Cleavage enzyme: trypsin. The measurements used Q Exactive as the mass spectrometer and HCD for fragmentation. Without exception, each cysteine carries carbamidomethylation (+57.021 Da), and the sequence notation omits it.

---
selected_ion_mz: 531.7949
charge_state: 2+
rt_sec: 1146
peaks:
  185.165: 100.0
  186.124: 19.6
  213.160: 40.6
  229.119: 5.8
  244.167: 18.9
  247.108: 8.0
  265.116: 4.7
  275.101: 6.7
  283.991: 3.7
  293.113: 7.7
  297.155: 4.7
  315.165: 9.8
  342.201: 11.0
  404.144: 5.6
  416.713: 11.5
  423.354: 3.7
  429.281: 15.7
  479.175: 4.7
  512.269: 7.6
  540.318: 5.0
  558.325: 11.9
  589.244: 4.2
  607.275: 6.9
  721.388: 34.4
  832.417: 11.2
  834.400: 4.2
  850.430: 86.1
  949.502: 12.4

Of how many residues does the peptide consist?
9 residues in total.

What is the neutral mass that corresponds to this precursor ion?
1061.575 Da, the result of (m/z minus 1.00728) times 2.

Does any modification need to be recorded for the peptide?
The answer is no.

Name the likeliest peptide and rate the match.
LVEYEGKPK, probability 99%

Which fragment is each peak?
{"185.165": "a2", "850.430": "y7", "213.160": "b2", "721.388": "y6", "186.124": "internal-GK", "244.167": "y2", "429.281": "y4", "949.502": "y8", "558.325": "y5", "416.713": "y7-18^2+", "832.417": "y7-18", "342.201": "b3", "315.165": "internal-EGK", "293.113": "internal-EY", "275.101": "internal-EY-18", "229.119": "internal-VE", "540.318": "y5-18", "479.175": "internal-EYEG", "297.155": "internal-EGK-18", "265.116": "internal-EY-28"}

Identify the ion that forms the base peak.
The peak at m/z 185.165 is the ion a2, which here means the first 2 residues (LV), charge 1+, minus CO.

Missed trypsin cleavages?
Missed cleavages: none.

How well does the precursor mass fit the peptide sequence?
The calculated m/z equals 531.7951; accordingly, the error equals -0.4 ppm.

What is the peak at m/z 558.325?
The annotation at m/z 558.325 is y5, which stands for the last 5 residues (EGKPK), charge 1+.